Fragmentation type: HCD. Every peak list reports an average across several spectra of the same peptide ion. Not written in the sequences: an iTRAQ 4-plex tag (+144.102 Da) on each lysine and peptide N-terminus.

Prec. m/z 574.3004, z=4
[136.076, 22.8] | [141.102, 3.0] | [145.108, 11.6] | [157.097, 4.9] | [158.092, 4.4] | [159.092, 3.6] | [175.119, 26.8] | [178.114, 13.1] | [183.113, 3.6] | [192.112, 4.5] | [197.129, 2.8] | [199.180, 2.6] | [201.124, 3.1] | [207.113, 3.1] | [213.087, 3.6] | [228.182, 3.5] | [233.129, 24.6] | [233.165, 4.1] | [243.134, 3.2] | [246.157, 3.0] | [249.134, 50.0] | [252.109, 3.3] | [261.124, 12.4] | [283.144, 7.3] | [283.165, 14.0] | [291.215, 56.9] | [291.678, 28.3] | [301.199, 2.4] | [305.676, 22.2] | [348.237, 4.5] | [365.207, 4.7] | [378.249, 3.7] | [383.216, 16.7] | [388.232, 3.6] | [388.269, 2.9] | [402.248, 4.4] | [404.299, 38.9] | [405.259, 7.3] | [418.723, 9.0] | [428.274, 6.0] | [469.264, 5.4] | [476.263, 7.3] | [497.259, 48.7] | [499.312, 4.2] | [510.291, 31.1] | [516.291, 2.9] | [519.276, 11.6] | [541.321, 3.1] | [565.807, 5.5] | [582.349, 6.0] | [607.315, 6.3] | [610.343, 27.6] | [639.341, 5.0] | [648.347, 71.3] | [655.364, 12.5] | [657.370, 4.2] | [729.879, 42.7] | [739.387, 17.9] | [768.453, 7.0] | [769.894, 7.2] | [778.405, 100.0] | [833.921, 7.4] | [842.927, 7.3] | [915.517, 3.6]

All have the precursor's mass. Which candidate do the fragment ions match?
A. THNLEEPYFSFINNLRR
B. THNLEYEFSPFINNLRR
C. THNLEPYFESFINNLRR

The answer is THNLEPYFESFINNLRR, option C. b and y ions with a match: 14 for A, 12 for B and 16 for C.

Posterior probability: 99%
Interpreted peaks: 136.076 [Imm-Y] | 145.108 [whole tag] | 158.092 [y1-NH3] | 175.119 [y1] | 192.112 [b2(2+)] | 233.129 [int PY-CO] | 243.134 [int LE] | 246.157 [b1] | 249.134 [b3(2+)] | 252.109 [int HN] | 261.124 [int PY] | 305.676 [b4(2+)] | 365.207 [b2-H2O] | 383.216 [b2] | 418.723 [b6(2+)] | 469.264 [a3] | 497.259 [b3] | 510.291 [y8(2+)] | 519.276 [y12(3+)] | 541.321 [y4-NH3] | 565.807 [y9-H2O(2+)] | 582.349 [a4] | 610.343 [b4] | 639.341 [y10-H2O(2+)] | 648.347 [y10(2+)] | 655.364 [y5-NH3] | 729.879 [y11(2+)] | 739.387 [b5] | 768.453 [y6-NH3] | 769.894 [y12-NH3(2+)] | 778.405 [y12(2+)] | 833.921 [y13-H2O(2+)] | 842.927 [y13(2+)] | 915.517 [y7-NH3]